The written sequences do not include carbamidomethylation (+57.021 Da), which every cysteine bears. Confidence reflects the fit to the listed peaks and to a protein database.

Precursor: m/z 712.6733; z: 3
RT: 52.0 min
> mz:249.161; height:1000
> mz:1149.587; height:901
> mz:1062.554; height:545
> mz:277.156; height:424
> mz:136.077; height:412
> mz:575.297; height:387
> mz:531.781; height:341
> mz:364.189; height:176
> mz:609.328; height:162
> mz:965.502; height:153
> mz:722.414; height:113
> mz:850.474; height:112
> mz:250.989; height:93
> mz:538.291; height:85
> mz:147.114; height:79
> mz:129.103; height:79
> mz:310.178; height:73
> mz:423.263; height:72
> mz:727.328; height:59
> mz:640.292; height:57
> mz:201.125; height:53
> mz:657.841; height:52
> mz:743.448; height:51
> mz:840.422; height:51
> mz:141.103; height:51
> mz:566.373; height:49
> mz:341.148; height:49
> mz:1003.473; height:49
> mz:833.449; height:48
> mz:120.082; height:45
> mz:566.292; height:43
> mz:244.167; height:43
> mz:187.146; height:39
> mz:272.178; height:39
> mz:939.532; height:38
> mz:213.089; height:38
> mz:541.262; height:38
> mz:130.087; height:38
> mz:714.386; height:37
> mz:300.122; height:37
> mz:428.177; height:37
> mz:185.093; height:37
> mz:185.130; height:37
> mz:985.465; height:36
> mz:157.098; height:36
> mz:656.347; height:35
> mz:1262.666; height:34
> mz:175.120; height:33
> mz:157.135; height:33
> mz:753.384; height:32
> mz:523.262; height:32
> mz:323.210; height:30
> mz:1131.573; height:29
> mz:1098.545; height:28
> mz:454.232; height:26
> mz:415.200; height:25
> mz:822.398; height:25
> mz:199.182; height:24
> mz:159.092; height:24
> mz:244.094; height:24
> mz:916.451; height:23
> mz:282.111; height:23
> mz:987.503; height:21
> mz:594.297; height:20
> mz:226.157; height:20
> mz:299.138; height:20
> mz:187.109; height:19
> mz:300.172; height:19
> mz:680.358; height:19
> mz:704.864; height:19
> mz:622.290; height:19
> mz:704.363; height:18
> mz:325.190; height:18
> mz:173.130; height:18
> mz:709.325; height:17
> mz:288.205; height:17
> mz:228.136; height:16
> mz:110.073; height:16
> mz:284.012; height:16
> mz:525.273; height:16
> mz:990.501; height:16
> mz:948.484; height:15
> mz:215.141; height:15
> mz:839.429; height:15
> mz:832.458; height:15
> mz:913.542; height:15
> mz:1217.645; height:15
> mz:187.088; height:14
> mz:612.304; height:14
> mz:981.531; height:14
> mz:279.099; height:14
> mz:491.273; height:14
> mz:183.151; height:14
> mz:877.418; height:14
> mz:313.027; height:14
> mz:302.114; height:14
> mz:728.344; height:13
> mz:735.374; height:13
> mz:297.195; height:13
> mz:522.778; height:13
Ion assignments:
147.114	y1 +K
310.178	y2 +Y
423.263	y3 +L
538.291	y4 +D
609.328	y5 +A
722.414	y6 +L
850.474	y7 +Q
965.502	y8 +D
1062.554	y9 +P
531.781	y9^2+
1149.587	y10 +S
575.297	y10^2+
1262.666	y11 +I
129.103	y1-H2O
130.087	y1-NH3
832.458	y7-H2O
833.449	y7-NH3
522.778	y9-H2O^2+
523.262	y9-NH3^2+
1131.573	y10-H2O
566.292	y10-H2O^2+
704.363	y12-H2O^2+
704.864	y12-NH3^2+
157.098	int(PS-CO)
157.135	int(LA-CO)
173.130	int(IS-CO)
185.093	int(PS)
185.130	int(LA)
201.125	int(IS)
213.089	int(DP)
244.094	int(DQ)
249.161	int(YI-CO)
277.156	int(YI)
282.111	int(DPS-H2O)
300.122	int(DPS)
341.148	int(PDQ)
364.189	int(YIS)
454.232	int(PDQL)
525.273	int(PDQLA)
136.077	imm(Y)
Best candidate: (carb)-PDDPSRYISPDQLADLYK [90%]
Molecular formula: C94H142N24O33
Theoretical neutral mass: 2135.0171 Da
Precursor mass error: -8.9 ppm
Matched intensity: 78%
Protein: Alpha-enolase (ENO1, P06733)
Neutral mass: 2134.998 Da

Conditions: The sample was sourced from Homo sapiens. Frag. method: HCD.